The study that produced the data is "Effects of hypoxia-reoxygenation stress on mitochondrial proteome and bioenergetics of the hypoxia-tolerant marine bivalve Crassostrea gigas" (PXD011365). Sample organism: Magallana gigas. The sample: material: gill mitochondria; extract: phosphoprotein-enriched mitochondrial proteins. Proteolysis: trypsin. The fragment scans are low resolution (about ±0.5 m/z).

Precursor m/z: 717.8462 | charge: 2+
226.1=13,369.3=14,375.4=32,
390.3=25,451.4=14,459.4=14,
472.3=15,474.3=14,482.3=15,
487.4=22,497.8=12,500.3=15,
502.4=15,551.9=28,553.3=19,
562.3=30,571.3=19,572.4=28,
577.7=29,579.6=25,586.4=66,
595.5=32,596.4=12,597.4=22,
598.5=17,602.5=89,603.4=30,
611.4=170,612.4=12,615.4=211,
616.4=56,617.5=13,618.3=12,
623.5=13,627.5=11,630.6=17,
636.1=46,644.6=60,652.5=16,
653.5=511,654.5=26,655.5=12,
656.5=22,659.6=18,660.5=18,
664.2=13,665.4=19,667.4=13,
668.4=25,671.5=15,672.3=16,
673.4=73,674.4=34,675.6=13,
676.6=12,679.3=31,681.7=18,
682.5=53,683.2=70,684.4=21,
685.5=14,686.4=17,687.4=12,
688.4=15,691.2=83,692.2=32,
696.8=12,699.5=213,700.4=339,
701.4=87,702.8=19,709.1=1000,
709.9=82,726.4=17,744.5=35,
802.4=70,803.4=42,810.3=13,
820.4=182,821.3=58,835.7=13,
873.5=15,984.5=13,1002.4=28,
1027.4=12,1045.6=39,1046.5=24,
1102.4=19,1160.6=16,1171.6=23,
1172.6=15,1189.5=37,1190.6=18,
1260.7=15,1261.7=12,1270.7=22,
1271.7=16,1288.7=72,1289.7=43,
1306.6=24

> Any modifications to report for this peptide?
No modification to report.

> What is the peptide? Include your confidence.
1. EFREEEPQGSVK (0.99)

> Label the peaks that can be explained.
{"y4": 390.3, "b4": 562.3, "y6-H2O": 597.4, "y6": 615.4, "y6 isotope": 616.4, "y11++": 653.5, "b5-H2O": 673.4, "b5": 691.2, "b5 isotope": 692.2, "parent-H2O++": 709.1, "y7": 744.5, "b6-H2O": 802.4, "b6": 820.4, "b6 isotope": 821.3, "y9": 1002.4, "b8": 1045.6, "b8 isotope": 1046.5, "b10-H2O": 1171.6, "b10": 1189.5, "b10 isotope": 1190.6, "b11-H2O": 1270.7}

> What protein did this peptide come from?
Neuronal membrane glycoprotein M6-b (A0A8W8KJ63), residues 31 to 42 (shared; other genes: 1).

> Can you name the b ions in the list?
b4, b5, b6, b8 and b10.

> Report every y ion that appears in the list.
y4, y6, y7, y9 and y11.